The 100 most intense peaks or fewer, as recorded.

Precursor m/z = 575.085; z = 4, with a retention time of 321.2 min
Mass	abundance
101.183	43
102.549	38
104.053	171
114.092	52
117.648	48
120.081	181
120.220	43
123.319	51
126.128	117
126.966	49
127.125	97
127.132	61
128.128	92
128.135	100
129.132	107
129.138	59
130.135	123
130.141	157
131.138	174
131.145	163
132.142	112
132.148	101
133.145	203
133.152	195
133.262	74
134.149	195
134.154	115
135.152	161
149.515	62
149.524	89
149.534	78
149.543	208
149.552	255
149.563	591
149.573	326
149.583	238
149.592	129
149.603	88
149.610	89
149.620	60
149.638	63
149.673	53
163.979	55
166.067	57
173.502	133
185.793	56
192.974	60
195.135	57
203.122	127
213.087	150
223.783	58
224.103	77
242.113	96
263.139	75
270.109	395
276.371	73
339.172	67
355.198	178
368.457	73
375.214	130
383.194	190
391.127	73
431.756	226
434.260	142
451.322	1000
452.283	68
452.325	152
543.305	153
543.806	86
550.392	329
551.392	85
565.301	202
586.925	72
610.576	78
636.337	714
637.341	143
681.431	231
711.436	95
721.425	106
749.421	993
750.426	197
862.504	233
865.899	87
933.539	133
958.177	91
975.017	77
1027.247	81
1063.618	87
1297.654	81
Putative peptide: [TMTpro]-EMALLATSLPDGIMVK[TMTpro]
Posterior probability: 99%
Mods: a TMTpro tag on the N-terminus and a TMTpro tag on K16
Elemental formula: C90[13C]14H179N19[15N]4O29S2
Monoisotopic mass: 2296.3032 Da
Share of listed intensity explained: 59%
Cleavages seen: 10 of 15
Source protein: (E3-independent) E2 ubiquitin-conjugating enzyme UBE2O (Ube2o, Q6ZPJ3)
Residues: 958-973
Organism: Mus musculus
Measured neutral mass: 2296.311 Da
Residues whose order the peaks leave open: T7-L9, P10-I13
Matched peaks:
y1 451.32
b4 749.42
b3 636.34
int. PDG 270.11
y2 550.39
b5 862.50
y3 681.43
tag reporter 133.15
b2 565.30
b4 iso1 750.43
tag reporter 133.15
tag reporter 134.15
int. LPDG 383.19
tag reporter 131.14
immonium M 104.05
tag reporter 131.15
tag reporter 135.15
tag reporter 130.14
y1 iso1 452.33
int. PD 213.09
b3 iso1 637.34
b1 434.26
b6 933.54
tag reporter 130.14
tag reporter 126.13
tag reporter 134.15
tag reporter 132.14
tag reporter 129.13
a4 721.43
tag reporter 132.15
tag reporter 128.14
tag reporter 127.13
tag reporter 128.13
y7 1063.62
y2 iso1 551.39
tag reporter 127.13
tag reporter 129.14

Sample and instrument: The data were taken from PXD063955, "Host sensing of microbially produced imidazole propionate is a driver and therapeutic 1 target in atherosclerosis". Sample organism: Mus musculus. Protease used: trypsin. Instrument = Orbitrap Fusion; fragmentation = HCD.